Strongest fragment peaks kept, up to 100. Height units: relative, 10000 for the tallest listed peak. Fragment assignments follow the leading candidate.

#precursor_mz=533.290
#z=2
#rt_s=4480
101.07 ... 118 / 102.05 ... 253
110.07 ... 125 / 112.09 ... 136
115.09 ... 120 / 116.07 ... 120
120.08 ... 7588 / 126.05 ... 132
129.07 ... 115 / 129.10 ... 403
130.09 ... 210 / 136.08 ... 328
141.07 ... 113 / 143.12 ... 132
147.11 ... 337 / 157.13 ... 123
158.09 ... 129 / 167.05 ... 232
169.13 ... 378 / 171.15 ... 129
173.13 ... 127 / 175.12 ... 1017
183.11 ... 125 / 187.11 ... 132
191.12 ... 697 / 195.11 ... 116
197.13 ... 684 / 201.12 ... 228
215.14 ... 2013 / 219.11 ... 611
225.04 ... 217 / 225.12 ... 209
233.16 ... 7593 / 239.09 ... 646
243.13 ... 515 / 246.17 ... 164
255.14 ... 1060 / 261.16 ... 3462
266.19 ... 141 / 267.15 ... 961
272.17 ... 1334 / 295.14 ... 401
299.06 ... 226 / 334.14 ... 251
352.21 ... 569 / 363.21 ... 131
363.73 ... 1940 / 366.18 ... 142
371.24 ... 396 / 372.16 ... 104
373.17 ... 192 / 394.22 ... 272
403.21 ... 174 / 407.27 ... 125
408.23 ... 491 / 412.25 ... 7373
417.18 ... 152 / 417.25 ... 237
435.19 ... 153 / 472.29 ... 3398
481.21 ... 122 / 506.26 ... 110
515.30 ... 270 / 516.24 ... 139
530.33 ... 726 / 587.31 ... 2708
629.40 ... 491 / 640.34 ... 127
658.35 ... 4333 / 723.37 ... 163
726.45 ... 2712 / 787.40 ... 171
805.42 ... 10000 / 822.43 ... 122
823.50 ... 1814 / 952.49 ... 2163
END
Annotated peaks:
175.12  y1 +R
272.17  y2 +P
371.24  y3 +V
472.29  y4 +T
587.31  y5 +D
658.35  y6 +A
805.42  y7 +F
403.21  y7^2
952.49  y8 +F
261.16  b2 +IF
408.23  b3 +F
158.09  y1-NH3
255.14  y2-NH3
640.34  y6-H2O
787.40  y7-H2O
233.16  a2
169.13  internal VP-CO
173.13  internal TV-CO
183.11  internal TV-H2O
191.12  internal FA-CO
197.13  internal VP
201.12  internal TV
219.11  internal FA
267.15  internal FF-CO
295.14  internal FF
334.14  internal FAD
366.18  internal FFA
435.19  internal FADT
481.21  internal FFAD
112.09  R-NH3 immonium
120.08  F immonium
Putative peptide: IFFADTVPR
Conf.: confident
Formula: C51H76N12O13
Calculated mass: 1064.5655 Da
Matched intensity: 67%
Protein match: 2-hydroxyacyl-CoA lyase (AXG93_3114s1020, A0A176W849)
Protein positions: 492-500
Protein's organism: Marchantia polymorpha
Stretches of unproven order: none

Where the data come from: Sample species: Marchantia polymorpha. Experimental condition: run type: fraction series; material: thallus with rhizoids; pooled conditions: Tak-1, Tak-2, Mpfer-1, Mpmri-1; extract: strong cation exchange fractionation; fraction: SCX fraction 7. The protein sample was treated with trypsin for digestion. Fragmentation: HCD; instrument: Q Exactive Plus.